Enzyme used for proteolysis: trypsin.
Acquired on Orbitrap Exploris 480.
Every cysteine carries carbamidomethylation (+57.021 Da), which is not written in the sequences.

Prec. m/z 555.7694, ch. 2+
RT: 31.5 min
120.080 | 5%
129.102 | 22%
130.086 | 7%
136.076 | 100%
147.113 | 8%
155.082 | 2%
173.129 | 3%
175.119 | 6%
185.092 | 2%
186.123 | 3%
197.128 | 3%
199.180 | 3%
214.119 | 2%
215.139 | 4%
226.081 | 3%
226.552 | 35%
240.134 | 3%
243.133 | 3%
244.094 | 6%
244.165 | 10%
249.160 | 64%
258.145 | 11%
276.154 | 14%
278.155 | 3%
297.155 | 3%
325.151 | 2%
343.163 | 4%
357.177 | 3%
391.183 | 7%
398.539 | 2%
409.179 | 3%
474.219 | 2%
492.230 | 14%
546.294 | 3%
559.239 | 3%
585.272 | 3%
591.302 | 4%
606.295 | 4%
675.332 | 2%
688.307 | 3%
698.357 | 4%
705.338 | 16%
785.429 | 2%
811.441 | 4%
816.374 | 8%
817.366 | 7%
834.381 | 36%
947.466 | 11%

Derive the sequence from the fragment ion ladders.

Given a precursor m/z of 555.7694 and a charge of 2+, the neutral mass equals 1109.524 Da.

y ladder, starting at 19.018 for water plus a proton, read from the C-terminus:
y1 147.113: +128.095 = K
y2 276.154: +129.041 = E
y3 391.183: +115.029 = D
y4 492.230: +101.047 = T
y5 591.302: +99.072 = V
y6 705.338: +114.036 = N
y7 834.381: +129.043 = E
y8 947.466: +113.085 = L/I
Subtract the last y ion from the whole peptide (MH+): 163.07 = Y

The matching peptide is YLENVTDEK; 1109.524 Da is its calculated mass. Note that the steps do not separate L from I.

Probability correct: 99%
Ions assigned: {"y1-H2O": 129.102, "y1-NH3": 130.086, "imm(Y)": 136.076, "y1": 147.113, "internal NV-CO": 186.123, "internal NV": 214.119, "internal LE-CO": 215.139, "internal EN-H2O": 226.081, "internal LE": 243.133, "internal EN": 244.094, "a2": 249.160, "y2-H2O": 258.145, "y2": 276.154, "internal ENV-H2O": 325.151, "internal ENV": 343.163, "internal LEN": 357.177, "y3": 391.183, "y7-NH3++": 409.179, "y4-H2O": 474.219, "y4": 492.230, "y5": 591.302, "y6-NH3": 688.307, "y6": 705.338, "y7-H2O": 816.374, "b7-H2O": 817.366, "y7": 834.381, "y8": 947.466}